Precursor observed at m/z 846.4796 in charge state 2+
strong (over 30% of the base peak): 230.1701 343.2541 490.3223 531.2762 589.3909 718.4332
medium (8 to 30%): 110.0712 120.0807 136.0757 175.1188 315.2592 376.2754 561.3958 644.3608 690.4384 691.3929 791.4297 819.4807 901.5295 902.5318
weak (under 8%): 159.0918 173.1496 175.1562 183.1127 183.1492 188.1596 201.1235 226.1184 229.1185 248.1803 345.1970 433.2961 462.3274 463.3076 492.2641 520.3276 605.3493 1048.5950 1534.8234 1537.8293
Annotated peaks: 120.08 [Imm-F] | 159.09 [Imm-W] | 230.17 [intact tag] | 376.28 [y1] | 433.30 [y2] | 520.33 [y3] | 531.28 [b2] | 644.36 [b3] | 691.39 [y5] | 791.43 [b4] | 901.53 [y7] | 1048.60 [y8]
Candidates:
* (tmt)-WDLFPIGNSGK(tmt)	high, 99%
Elemental formula: C74[13C]8H124N16[15N]2O20
Calculated monoisotopic mass: 1690.9448 Da
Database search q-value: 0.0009
Residues the ladder does not order: W1-D2, P5-I6, G7-N8

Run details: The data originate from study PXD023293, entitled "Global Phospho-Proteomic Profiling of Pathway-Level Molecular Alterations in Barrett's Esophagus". The sample under study is from Homo sapiens. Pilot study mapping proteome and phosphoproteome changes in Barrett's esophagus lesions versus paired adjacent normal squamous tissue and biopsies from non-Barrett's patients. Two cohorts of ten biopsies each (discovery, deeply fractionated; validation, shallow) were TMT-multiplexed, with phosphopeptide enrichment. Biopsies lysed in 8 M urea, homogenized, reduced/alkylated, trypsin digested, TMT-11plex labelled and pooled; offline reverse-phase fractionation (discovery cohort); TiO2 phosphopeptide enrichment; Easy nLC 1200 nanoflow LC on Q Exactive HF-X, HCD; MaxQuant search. Sample conditions: material: esophageal biopsy; multiplexed: Barrett's esophagus, paired adjacent normal and non-Barrett's control biopsies. enzyme=trypsin. Instrument = Q Exactive HF-X. The peak lists were processed by MaxQuant, which moves fragments of known charge to their 1+ m/z.